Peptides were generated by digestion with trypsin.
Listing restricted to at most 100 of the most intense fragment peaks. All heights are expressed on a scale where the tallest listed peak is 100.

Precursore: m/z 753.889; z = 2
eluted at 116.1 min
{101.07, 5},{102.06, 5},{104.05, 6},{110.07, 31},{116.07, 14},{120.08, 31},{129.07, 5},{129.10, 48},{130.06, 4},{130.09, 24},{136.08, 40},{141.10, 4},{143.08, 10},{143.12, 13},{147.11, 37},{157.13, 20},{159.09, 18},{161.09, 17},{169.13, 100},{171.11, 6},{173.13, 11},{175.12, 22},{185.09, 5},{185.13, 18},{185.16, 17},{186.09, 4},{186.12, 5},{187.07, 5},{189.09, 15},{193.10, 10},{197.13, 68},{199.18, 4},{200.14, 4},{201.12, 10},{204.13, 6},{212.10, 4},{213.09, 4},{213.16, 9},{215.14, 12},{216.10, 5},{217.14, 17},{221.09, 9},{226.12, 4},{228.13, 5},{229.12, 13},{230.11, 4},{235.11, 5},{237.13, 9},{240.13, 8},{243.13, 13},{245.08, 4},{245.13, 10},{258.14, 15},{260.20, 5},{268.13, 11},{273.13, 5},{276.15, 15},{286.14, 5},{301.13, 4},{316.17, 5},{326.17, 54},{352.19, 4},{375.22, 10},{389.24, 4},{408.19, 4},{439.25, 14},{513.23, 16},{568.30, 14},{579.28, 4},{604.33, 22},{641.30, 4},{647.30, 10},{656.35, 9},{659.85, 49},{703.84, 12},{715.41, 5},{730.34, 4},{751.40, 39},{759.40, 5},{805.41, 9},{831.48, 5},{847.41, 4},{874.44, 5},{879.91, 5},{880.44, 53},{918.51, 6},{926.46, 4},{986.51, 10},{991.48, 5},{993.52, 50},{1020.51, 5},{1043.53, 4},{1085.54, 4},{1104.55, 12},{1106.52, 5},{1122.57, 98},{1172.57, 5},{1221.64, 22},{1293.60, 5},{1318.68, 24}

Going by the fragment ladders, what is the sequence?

Precursor neutral mass is 1505.763 Da (m/z 753.889, charge state 2+).

The y series goes from the C-terminus, and its starting value is water plus a proton (19.018):
y1 147.11: +128.09 = K
y2 276.15: +129.04 = E
y3 375.22: +99.07 = V
y5 604.33: +229.11 = perhaps Q + T (order unknown)
y6 751.40: +147.07 = F
y7 880.44: +129.04 = E
y8 993.52: +113.08 = L/I
y9 1122.57: +129.05 = E
y10 1221.64: +99.07 = V
y11 1318.68: +97.04 = P
Mass difference, last y ion to MH+: 188.09 = perhaps S + T (order unknown)

Beginning at a proton (1.007), read the b ions from the N-terminus:
b2 189.09: +188.08 = perhaps S + T (order unknown)
b3 286.14: +97.05 = P

Combined: [188.08 Da]PVELEF[229.11 Da]VEK. These steps give only the mass of each gap. L stands for leucine or isoleucine, which have the same mass.

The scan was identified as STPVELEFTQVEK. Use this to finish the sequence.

188.08 Da is ST, whose residues add up to 188.080.
229.11 Da is TQ, whose residues add up to 229.106.
Peptide mass: 1505.761 Da (calculated).

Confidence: 99%
Marked peaks: immonium Q at 101.07, immonium E at 102.06, immonium F at 120.08, y1-H2O at 129.10, y1-NH3 at 130.09, y1 at 147.11, a2 at 161.09, b2 at 189.09, a3 at 258.14, b3-H2O at 268.13, y2 at 276.15, b3 at 286.14, PVE internal at 326.17, y3 at 375.22, PVEL internal at 439.25, PVELE internal at 568.30, y5 at 604.33, y11²⁺ at 659.85, y6 at 751.40, y7 at 880.44, y8 at 993.52, y9-H2O at 1104.55, y9 at 1122.57, y10 at 1221.64, y11 at 1318.68